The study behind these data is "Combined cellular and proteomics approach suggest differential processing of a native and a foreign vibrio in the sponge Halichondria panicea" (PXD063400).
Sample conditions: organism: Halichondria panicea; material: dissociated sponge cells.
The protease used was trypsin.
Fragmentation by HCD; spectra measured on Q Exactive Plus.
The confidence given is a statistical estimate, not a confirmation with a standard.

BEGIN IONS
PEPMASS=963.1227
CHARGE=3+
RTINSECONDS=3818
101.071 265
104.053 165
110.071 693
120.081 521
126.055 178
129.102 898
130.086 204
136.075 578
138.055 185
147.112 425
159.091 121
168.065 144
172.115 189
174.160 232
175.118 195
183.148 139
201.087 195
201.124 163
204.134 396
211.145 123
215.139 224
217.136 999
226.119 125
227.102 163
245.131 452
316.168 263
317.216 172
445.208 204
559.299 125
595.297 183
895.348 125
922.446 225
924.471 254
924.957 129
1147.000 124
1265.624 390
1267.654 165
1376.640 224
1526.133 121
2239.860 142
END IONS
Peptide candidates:
1. MIAEVDKNNSGTIHYNEFLDM[Oxidation]MLGK as its M+1 isotope (prob. 55%)
2. MIAEVDKNNSGTIHYNEFLDMM[Oxidation]LGK as its M+1 isotope (prob. 30%)
Annotation under the best match: 217.14: a2; 129.10: y1-H2O; 110.07: imm H; 136.08: imm Y; 120.08: imm F; 245.13: b2; 147.11: y1; 204.13: y2; 316.17: b3; 215.14: internal-TI; 130.09: y1-NH3; 445.21: b4; 201.09: internal-AE; 595.30: y5; 317.22: y3; 104.05: imm M